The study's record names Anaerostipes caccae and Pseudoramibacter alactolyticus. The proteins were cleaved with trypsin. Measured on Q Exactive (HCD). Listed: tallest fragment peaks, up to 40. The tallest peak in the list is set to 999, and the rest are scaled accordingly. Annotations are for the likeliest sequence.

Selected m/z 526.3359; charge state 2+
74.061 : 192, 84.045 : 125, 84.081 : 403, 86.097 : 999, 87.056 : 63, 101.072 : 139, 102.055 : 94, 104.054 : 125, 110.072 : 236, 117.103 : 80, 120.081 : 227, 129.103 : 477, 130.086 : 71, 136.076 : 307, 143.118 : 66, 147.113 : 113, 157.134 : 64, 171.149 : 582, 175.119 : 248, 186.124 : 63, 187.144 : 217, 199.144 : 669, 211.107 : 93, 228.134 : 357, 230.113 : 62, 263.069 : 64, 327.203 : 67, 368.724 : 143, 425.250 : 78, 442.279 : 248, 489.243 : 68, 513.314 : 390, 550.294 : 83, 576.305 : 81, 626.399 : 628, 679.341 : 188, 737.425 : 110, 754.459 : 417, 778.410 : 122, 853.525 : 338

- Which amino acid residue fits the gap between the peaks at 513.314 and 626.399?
  The spacing of 113.085 matches leucine or isoleucine (L/I), whose residue mass is 113.084.

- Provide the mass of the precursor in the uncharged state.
  A neutral mass of 1050.657 Da follows from (m/z − 1.00728) × 2.

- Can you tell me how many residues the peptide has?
  10 residues.

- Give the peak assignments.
  immonium Q-NH3 = 84.05; immonium L/I = 86.10; immonium Q = 101.07; a2 = 171.15; y1 = 175.12; b2 = 199.14; internal VQ = 228.13; internal VVQ = 327.20; y4-NH3 = 425.25; y4 = 442.28; y5 = 513.31; y6 = 626.40; y7-NH3 = 737.43; y7 = 754.46; y8 = 853.53

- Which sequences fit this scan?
  VVVQIAPAVR
Match confidence: 99%
Other candidates: nothing close